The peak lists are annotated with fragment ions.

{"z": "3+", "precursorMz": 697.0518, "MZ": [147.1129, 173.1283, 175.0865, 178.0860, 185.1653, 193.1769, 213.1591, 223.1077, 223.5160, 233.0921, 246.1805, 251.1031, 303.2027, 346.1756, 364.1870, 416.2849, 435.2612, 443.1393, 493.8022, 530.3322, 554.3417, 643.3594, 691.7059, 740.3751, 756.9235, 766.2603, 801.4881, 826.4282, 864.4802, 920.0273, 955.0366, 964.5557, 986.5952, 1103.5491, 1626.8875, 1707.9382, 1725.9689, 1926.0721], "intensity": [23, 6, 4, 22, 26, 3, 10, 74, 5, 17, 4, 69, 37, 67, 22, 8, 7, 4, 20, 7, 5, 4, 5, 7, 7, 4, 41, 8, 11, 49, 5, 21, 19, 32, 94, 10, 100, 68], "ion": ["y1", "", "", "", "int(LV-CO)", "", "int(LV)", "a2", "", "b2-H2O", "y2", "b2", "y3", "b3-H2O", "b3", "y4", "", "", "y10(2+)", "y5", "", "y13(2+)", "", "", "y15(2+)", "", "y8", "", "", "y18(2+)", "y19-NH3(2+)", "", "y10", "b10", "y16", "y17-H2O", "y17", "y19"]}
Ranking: {"YSLVNARPSDGKGTLNIGVK": "very strong"}
Mods: none | Formula: C91H153N27O29 | Monoisotopic mass: 2088.1328 Da | Precursor error: +0.4 ppm | Matched intensity: 88% | From protein: Peptide/opine/nickel ABC uptake transporter, substrate-binding protein (NVIE_016160, A0A060HK31) | Precursor neutral mass: 2088.134 Da

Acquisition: Organism: Nitrososphaera viennensis EN76. Conditions of this sample: strain: EN76; material: cells; treatment: copper limitation (TETA chelator); time: 13 days; extract: TRIzol protein extract. The digest was prepared with trypsin. Acquired on Q Exactive Plus. These are deconvoluted peaks, so an ion of higher charge, the precursor included, can appear at its 1+ m/z.